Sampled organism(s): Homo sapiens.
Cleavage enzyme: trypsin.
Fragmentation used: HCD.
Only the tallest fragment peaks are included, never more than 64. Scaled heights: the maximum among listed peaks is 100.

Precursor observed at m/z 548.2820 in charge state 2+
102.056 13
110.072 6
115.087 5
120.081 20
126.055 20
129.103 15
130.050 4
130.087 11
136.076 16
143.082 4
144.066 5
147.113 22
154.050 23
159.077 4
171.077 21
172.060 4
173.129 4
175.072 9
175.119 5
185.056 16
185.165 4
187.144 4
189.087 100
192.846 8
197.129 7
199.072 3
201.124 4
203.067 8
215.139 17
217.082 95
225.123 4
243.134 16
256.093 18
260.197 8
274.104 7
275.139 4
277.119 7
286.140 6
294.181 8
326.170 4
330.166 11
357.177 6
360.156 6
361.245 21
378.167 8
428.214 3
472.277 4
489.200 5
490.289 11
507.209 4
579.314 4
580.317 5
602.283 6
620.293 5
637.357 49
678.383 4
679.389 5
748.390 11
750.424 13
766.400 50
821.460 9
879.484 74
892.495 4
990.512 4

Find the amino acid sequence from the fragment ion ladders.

For the precursor at m/z 548.2820 in charge state 2+, the neutral mass is 1094.549 Da.

y series, C-terminal residue first, counted from water plus a proton (19.018):
y1 147.113: +128.095 = K
y2 260.197: +113.084 = L/I
y3 361.245: +101.048 = T
y4 490.289: +129.044 = E
y5 637.357: +147.068 = F
y6 766.400: +129.043 = E
y7 879.484: +113.084 = L/I
MH+ - last y ion: 216.07 = a gap that could be D + T, or E + S

b series, read from the N-terminus, beginning at a proton (1.007):
b2 217.082: +216.075 = a gap that could be D + T, or E + S
b3 330.166: +113.084 = L/I

These singly charged ions give only part of the sequence: (216.075 Da)LEFETLK. Any L could be I.

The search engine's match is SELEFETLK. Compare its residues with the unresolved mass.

- SE: calculated 216.075, observed 216.075
Total: 1094.550 Da calculated, 1094.549 Da from the precursor.

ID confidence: 99%
Fragment annotation: [(102.056, "imm(E)"), (120.081, "imm(F)"), (129.103, "y1-H2O"), (130.087, "y1-NH3"), (147.113, "y1"), (187.144, "int TL-CO"), (189.087, "a2"), (197.129, "int TL-H2O"), (199.072, "b2-H2O"), (215.139, "int TL"), (217.082, "b2"), (225.123, "int EL-H2O"), (243.134, "int EL"), (260.197, "y2"), (277.119, "int EF"), (330.166, "b3"), (360.156, "int FET-H2O"), (361.245, "y3"), (378.167, "int FET"), (472.277, "y4-H2O"), (490.289, "y4"), (507.209, "int EFET"), (637.357, "y5"), (748.390, "y6-H2O"), (766.400, "y6"), (879.484, "y7"), (990.512, "y8-H2O")]